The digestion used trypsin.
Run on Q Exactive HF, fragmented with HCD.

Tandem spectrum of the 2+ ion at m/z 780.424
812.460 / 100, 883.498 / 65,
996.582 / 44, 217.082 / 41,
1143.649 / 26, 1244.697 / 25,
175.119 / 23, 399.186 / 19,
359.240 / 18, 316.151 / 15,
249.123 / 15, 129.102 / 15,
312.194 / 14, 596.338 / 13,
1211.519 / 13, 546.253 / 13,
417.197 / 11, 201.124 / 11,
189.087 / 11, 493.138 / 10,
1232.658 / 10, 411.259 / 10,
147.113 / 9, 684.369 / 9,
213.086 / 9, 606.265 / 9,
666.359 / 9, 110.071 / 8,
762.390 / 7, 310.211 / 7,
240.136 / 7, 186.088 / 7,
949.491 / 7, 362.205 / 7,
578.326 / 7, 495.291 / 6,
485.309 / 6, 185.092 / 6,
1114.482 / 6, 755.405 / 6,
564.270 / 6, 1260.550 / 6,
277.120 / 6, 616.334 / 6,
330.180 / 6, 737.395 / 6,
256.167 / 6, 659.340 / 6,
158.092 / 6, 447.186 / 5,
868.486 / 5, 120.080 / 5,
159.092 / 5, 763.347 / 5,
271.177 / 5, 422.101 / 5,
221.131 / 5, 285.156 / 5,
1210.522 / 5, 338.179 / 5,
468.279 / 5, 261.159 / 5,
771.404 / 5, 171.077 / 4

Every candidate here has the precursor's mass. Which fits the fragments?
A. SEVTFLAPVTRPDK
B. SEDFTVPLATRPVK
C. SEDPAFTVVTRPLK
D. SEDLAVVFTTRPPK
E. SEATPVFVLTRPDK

Option A.

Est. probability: 99%
Fragment assignments:
y7: 812.460
y8: 883.498
y9: 996.582
b2: 217.082
y10: 1143.649
y11: 1244.697
b4-H2O: 399.186
b3: 316.151
int(TF): 249.123
y1-H2O: 129.102
b5-H2O: 546.253
b4: 417.197
int(VT): 201.124
a2: 189.087
y1: 147.113
int(PD): 213.086
int(PVTRPD): 666.359
int(TFL): 362.205
int(PD-CO): 185.092
b5: 564.270
y5: 616.334
b6-H2O: 659.340
imm. F: 120.080
int(FL): 261.159